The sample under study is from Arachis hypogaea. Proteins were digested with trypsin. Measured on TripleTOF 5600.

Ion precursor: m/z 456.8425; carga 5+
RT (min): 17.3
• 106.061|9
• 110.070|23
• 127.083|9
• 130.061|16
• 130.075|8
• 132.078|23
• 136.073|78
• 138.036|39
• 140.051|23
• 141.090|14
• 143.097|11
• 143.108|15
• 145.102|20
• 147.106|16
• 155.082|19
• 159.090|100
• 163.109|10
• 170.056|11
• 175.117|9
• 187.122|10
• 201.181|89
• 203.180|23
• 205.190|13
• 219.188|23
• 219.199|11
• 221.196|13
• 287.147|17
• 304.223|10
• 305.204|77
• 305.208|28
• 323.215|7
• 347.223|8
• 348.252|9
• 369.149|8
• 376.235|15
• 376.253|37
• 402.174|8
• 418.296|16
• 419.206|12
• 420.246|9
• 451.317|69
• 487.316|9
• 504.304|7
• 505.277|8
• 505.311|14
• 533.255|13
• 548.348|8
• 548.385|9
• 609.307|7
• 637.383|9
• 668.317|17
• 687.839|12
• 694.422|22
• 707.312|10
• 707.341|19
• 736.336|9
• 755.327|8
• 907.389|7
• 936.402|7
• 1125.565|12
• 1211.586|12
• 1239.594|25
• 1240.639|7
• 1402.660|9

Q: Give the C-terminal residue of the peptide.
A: K = lysine.

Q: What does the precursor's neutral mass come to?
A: The value is 2279.176 Da, the product of (m/z − 1.00728) and 5.

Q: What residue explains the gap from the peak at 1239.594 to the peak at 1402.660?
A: That is a gap of 163.066, so it matches tyrosine (Y) (residue mass 163.063).

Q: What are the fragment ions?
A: 451.317: y1, 694.422: y3, 376.253: b1, 707.341: b4, 1125.565: b7, 1239.594: b8, 1402.660: b9, 736.336: b10-H2O 2+, 348.252: a1, 419.206: DFR internal, 136.073: imm(Y), 159.090: imm(W)

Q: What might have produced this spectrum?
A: [iTRAQ8plex]-AESDFRDNYSPGWK[iTRAQ8plex]
Assignment confidence: 99%

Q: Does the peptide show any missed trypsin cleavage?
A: Total missed: 1 (after R6).

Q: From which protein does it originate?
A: proline--tRNA ligase (Ahy_B06g080798, A0A444YJ19), residues 348 to 361; number of other genes with the same peptide: 1.